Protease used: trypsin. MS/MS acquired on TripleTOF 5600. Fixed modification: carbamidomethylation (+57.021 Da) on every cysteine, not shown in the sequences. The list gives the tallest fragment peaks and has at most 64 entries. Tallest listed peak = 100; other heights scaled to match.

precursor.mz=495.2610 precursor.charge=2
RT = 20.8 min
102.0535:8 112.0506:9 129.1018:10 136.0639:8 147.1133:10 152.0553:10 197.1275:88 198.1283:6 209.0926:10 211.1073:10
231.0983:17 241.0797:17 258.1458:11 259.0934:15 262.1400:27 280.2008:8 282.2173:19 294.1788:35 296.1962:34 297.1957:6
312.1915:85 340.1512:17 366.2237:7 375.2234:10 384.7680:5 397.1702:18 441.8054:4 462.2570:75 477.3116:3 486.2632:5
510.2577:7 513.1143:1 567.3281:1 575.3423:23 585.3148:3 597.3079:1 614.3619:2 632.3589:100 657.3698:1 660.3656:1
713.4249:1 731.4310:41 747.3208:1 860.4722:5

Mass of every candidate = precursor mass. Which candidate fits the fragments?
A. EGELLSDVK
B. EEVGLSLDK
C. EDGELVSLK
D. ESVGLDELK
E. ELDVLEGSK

Option B: EEVGLSLDK. Matches (b and y ions) = 2 for A, 10 for B, 2 for C, 3 for D and 3 for E.

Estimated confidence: firm, 99%
Labelled peaks: 102.0535 is a1, 129.1018 is y1-H2O, 147.1133 is y1, 231.0983 is a2, 241.0797 is b2-H2O, 258.1458 is internal GLS, 259.0934 is b2, 262.1400 is y2, 340.1512 is b3-H2O, 366.2237 is y7^2, 375.2234 is y3, 397.1702 is b4-H2O, 462.2570 is y4, 486.2632 is precursor-H2O^2, 510.2577 is b5-H2O, 575.3423 is y5, 632.3589 is y6, 713.4249 is y7-H2O, 731.4310 is y7, 860.4722 is y8